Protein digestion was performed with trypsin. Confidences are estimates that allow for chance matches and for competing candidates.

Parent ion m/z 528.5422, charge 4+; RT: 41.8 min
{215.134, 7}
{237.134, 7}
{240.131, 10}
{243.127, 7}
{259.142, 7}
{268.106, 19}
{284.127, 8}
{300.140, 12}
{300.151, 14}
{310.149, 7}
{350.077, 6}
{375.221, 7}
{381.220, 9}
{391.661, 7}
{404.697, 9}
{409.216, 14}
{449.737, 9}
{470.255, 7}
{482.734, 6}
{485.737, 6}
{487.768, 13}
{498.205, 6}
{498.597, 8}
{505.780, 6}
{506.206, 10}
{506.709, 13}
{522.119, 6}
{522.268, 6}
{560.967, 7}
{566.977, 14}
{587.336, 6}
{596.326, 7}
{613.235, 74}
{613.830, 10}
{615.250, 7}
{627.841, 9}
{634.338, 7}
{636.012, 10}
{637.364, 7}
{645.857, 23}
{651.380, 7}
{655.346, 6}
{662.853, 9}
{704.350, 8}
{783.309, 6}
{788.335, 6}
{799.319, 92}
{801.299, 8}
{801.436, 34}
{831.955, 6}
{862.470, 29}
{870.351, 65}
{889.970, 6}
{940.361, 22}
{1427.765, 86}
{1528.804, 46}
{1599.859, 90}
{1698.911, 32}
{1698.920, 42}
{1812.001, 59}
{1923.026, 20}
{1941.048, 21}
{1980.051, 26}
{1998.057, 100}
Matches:
#1 LGELVATHVIPRPHTDVEK (confidence 99%)
Precursor mass error: -6.5 ppm
Matched intensity: 47%
Neutral mass: 2110.140 Da
Order taken from the database: I10-D16, V17-K19
Labelled peaks: 375.221 is y3 | 596.326 is y10++ | 645.857 is y11++ | 1427.765 is y12 | 1528.804 is y13 | 1599.859 is y14 | 1698.920 is y15 | 566.977 is y15+++ | 1812.001 is y16 | 1941.048 is y17 | 1998.057 is y18 | 300.151 is b3 | 404.697 is y7-NH3++ | 1923.026 is y17-H2O | 1980.051 is y18-H2O | 237.134 is internal HV | 310.149 is internal ATH | 409.216 is internal VATH